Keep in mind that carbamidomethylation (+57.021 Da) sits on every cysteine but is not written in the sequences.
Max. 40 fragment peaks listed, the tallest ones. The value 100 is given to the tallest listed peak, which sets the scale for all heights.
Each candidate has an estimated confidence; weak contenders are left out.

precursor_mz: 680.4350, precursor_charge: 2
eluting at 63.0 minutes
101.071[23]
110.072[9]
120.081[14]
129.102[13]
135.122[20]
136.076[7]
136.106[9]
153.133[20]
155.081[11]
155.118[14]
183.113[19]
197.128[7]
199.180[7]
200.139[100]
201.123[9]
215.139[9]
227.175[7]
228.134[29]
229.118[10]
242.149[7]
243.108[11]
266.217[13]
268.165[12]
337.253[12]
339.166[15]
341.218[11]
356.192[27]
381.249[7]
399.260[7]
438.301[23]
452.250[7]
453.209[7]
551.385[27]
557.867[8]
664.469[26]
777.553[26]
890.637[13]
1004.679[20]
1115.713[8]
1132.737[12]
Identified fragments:
m/z 153.133: y1 +K[Label:13C(6)]
m/z 266.217: y2 +I
m/z 337.253: y3 +A
m/z 438.301: y4 +T
m/z 551.385: y5 +L
m/z 664.469: y6 +I
m/z 777.553: y7 +L
m/z 890.637: y8 +L
m/z 1004.679: y9 +N
m/z 1132.737: y10 +Q
m/z 228.134: b2 +NL
m/z 356.192: b3 +Q
m/z 135.122: y1-18
m/z 136.106: y1-17
m/z 1115.713: y10-17
m/z 557.867: y10-18^2
m/z 339.166: b3-17
m/z 453.209: b4-17
m/z 200.139: a2
m/z 197.128: LT-18 internal
m/z 199.180: LL-28 internal
m/z 215.139: LT internal
m/z 227.175: LL internal
m/z 242.149: LQ internal
m/z 243.108: QN internal
m/z 341.218: NLL internal
m/z 399.260: ILTA internal
m/z 101.071: imm. Q
Top candidate: NLQNLLILTAIK[Label:13C(6)]
Confidence: 0.99
Mods: a heavy SILAC label on K12
Calculated monoisotopic mass: 1358.8593 Da
Error: -2.8 ppm
Bond coverage: 10 of 11

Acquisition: Sampled organism(s): Mus musculus. The sample: treatment: pulsed SILAC heavy lysine diet. Proteolysis was carried out with trypsin. Fragmentation mode: HCD.